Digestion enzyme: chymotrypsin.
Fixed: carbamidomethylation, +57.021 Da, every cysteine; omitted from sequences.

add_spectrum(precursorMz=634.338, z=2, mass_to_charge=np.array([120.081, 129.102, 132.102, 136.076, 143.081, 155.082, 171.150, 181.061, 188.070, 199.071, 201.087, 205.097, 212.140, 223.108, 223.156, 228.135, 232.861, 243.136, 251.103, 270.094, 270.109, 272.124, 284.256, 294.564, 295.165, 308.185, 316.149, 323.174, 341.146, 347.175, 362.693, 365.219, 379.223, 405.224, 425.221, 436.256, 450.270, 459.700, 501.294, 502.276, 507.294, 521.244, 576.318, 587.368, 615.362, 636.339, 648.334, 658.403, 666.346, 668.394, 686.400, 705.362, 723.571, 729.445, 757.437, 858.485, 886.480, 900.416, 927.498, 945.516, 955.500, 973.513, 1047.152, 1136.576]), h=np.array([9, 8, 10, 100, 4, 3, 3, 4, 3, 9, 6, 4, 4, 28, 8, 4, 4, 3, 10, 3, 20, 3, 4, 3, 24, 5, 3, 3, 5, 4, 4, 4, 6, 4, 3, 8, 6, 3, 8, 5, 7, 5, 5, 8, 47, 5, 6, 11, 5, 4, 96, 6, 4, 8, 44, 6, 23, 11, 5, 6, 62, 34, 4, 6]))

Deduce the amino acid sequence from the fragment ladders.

The 2+ precursor at m/z 634.338 corresponds to a neutral mass of 1266.661 Da.

b ions in order from the N-terminus, measured from a proton (1.007):
b 405.224: +404.217 = a gap, left open
b 502.276: +97.052 = P
b 615.362: +113.086 = L/I
b 686.400: +71.038 = A
b 757.437: +71.037 = A
b 886.480: +129.043 = E
b 973.513: +87.033 = S
b 1136.576: +163.063 = Y
Subtracting water and the last b ion from MH+: 113.08 = L/I

Combined: {404.217}PLAAESYL. These steps give only the mass of each gap. L = Leu or Ile.

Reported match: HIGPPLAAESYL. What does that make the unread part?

404.217 Da is HIGP, whose residues add up to 404.217.
Peptide mass: 1266.661 Da (calculated).

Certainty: 0.99
Peak labels: 132.102 = y1+, 295.165 = y2+, 405.224 = b4+, 502.276 = b5+, 615.362 = b6+, 308.185 = b6++, 686.400 = b7+, 757.437 = b8+, 379.223 = b8++, 886.480 = b9+, 973.513 = b10+, 1136.576 = b11+, 668.394 = b7-H2O+, 955.500 = b10-H2O+, 223.156 = a2+, 587.368 = a6+, 658.403 = a7+, 729.445 = a8+, 858.485 = a9+, 945.516 = a10+, 143.081 = internal AA, 155.082 = internal GP, 201.087 = internal AE, 223.108 = internal SY-CO, 251.103 = internal SY, 272.124 = internal AAE, 365.219 = internal IGPP, 450.270 = internal PPLAA, 136.076 = immonium Y